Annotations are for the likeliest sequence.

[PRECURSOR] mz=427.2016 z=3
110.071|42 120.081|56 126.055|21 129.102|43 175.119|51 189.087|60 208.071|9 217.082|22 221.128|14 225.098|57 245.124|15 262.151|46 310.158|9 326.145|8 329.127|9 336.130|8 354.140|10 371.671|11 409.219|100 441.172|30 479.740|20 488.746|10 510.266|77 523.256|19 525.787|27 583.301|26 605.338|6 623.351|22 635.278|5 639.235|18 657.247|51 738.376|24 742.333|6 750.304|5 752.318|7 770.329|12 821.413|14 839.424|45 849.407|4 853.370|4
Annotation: {"y1": 175.12, "y2": 262.15, "y3": 409.22, "y4": 510.27, "y5": 623.35, "y6": 738.38, "y7": 839.42, "y8 2+": 488.75, "b2": 217.08, "b4": 441.17, "b6": 657.25, "b6 2+": 329.13, "b7": 770.33, "y2-NH3": 245.12, "y5-H2O": 605.34, "y7-H2O": 821.41, "y8-H2O 2+": 479.74, "y9-H2O 2+": 523.26, "b6-H2O": 639.24, "b7-H2O": 752.32, "b8-H2O": 853.37, "a2": 189.09, "a7": 742.33, "internal SH": 225.10, "internal SHT": 326.15, "internal ESH-H2O": 336.13, "internal ESH": 354.14, "immonium H": 110.07, "immonium F": 120.08}
Match: SESHTDLTFSR, confident, 99%
Mods: none
Calculated mass: 1278.5840 Da
Precursor mass error: -0.8 ppm
Matched intensity: 83%
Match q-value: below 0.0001
Protein: NF-kappa-B-repressing factor (NKRF, O15226)
Organism: Homo sapiens
Observed mass: 1278.583 Da
Order not fixed by the main ion series: S1-E2

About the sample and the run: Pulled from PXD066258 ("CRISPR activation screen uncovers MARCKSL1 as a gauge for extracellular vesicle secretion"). Sampled organism(s): Homo sapiens. Peptides were produced with trypsin as the protease. Precursor fragmentation: HCD.